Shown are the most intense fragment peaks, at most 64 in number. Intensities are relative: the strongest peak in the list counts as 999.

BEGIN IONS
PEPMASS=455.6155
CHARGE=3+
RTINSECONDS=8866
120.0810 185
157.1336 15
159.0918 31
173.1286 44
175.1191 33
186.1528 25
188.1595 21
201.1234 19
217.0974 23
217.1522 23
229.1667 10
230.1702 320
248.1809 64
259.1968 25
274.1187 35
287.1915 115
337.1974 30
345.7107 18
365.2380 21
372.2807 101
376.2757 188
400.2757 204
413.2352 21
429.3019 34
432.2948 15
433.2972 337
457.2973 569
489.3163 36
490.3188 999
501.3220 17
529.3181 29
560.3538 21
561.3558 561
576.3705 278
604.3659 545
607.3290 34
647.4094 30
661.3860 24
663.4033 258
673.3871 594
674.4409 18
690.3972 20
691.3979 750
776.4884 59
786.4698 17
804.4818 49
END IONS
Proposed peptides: {"(tmt)-GLGFSIAGGK(tmt)": 0.99}
Mods: a TMT 6/10/11-plex tag on the N-terminus and a TMT 6/10/11-plex tag on K10
Monoisotopic mass: 1363.8229 Da
Source protein: Protein scribble homolog (SCRIB, Q14160)
Species: Homo sapiens
Marked peaks: y(1) (376.2757) | y(2) (433.2972) | y(2)(2+) (217.1522) | y(3) (490.3188) | y(4) (561.3558) | y(5) (674.4409) | b(1) (287.1915) | b(2) (400.2757) | b(3) (457.2973) | b(4) (604.3659) | b(5) (691.3979) | b(6) (804.4818) | b(5)-H2O (673.3871) | b(6)-H2O (786.4698) | a(1) (259.1968) | a(2) (372.2807) | a(3) (429.3019) | a(4) (576.3705) | a(5) (663.4033) | a(6) (776.4884) | internal-SI-CO (173.1286) | internal-SI (201.1234) | imm. F (120.0810) | cleaved tag (230.1702)

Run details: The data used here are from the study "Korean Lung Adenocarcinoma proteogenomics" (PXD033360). Taxonomy: Homo sapiens. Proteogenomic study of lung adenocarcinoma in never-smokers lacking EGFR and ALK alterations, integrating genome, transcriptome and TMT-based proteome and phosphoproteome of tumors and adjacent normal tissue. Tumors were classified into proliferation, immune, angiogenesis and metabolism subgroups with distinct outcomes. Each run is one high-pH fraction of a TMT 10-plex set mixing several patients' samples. Experimental condition: material: lung tissue; clinical group: never-smoker lung adenocarcinoma without EGFR or ALK alteration; extract: tryptic peptides, high-pH reversed-phase fraction, global proteome; fraction: 1. Cleavage enzyme: trypsin. Recorded with HCD fragmentation (instrument: Q Exactive).